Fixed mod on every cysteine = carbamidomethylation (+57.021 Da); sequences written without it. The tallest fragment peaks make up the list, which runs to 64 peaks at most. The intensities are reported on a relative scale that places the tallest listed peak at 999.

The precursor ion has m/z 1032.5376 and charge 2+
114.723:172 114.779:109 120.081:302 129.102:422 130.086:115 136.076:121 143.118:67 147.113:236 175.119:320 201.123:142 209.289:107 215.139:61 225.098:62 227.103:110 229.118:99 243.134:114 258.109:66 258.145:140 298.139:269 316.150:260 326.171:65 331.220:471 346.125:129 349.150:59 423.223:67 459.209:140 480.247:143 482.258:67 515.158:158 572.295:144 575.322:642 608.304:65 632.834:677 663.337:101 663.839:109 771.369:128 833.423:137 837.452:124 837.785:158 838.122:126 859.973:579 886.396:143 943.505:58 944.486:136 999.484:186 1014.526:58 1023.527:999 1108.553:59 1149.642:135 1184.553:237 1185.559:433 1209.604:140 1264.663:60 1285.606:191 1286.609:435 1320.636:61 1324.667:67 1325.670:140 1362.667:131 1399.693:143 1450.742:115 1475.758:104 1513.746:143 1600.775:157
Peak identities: parent-H2O(2+) at 1023.53; y(11)(2+) at 632.83; y(10)(2+) at 575.32; y(15)(2+) at 859.97; y(2) at 331.22; y(1) at 175.12; imm F at 120.08; internal-DSL-H2O at 298.14; internal-DSL at 316.15; b(5) at 572.30; internal-SL at 201.12; b(4) at 459.21; y(7)-NH3 at 833.42; y(10) at 1149.64; y(12)-NH3 at 1362.67; b(3) at 346.13; y(13)-NH3 at 1475.76; internal-DL at 229.12; y(11) at 1264.66
Suggested sequence: ETDLLLDDSLVSIFGN[+0.9840]RR (leaning, 80%); else something unlisted (doubtful, 20%)

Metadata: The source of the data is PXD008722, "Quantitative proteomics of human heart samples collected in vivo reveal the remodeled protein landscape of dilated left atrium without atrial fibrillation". Material from Homo sapiens was analysed. Digestion protease: trypsin. Spectra from Q Exactive, fragmentation method HCD.